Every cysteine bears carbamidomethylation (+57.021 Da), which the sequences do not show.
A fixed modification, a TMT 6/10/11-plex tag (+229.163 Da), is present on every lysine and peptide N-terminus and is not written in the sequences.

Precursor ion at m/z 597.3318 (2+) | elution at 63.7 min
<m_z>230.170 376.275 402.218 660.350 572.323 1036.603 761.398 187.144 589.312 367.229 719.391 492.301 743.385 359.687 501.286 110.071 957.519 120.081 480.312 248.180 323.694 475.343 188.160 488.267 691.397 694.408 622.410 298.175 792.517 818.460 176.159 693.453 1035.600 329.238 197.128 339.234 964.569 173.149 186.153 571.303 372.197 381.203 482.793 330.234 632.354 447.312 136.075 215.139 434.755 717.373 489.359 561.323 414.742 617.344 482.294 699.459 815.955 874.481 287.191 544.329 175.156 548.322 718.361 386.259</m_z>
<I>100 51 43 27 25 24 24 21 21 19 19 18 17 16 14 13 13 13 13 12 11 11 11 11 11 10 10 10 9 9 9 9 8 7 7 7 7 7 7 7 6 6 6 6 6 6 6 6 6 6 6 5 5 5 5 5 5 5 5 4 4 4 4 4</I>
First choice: SGNTATLTIS
How sure: 99%
Modifications: only the fixed ones; Chemical formula: C47[13C]4H89N12[15N]O19; Calculated mass: 1192.6502 Da; Mass error: -1.0 ppm; Intensity explained: 28%; Observed mass: 1192.649 Da
Annotated peaks: tag ion (230.170); b3 (488.267); b4-H2O (571.303); b4 (589.312); a5 (632.354); b5 (660.350); b6-H2O (743.385); b6 (761.398); b7 (874.481); b8-H2O (957.519)

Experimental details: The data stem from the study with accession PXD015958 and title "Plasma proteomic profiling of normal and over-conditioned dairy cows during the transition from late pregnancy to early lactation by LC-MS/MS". The sample is from Bos taurus. Recorded for this sample: strain: Holstein; material: blood plasma. The proteins had been digested by trypsin. Which instrument? Q Exactive Plus.